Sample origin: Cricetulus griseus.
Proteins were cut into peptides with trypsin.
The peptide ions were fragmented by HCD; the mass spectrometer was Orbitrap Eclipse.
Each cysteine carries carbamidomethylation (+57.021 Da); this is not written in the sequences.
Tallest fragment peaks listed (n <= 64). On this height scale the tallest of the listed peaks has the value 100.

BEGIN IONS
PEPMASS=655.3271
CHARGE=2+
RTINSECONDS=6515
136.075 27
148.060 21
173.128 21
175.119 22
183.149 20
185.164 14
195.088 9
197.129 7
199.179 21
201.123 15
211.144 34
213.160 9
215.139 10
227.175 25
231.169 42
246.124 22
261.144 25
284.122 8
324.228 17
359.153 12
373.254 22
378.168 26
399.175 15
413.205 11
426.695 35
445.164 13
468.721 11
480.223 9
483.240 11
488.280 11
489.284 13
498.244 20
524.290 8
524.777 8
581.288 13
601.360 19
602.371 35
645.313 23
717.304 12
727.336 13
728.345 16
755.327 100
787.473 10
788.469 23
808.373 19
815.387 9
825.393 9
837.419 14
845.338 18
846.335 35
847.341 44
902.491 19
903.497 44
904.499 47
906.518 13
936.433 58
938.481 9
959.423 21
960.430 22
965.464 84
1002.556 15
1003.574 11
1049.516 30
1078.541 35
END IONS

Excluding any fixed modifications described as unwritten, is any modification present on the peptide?
None to report.

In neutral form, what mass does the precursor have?
1308.640 Da, which is the difference m/z − 1.00728 multiplied by 2.

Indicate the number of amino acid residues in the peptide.
Its length is 10 residues.

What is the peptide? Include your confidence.
NFHVFYQLLE (99%)

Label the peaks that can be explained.
- immonium Y, 136.08
- y1, 148.06
- y2, 261.14
- b3, 399.18
- b7²⁺, 468.72
- b4, 498.24
- y8²⁺, 524.78
- b5, 645.31
- b6, 808.37
- b7, 936.43
- b8, 1049.52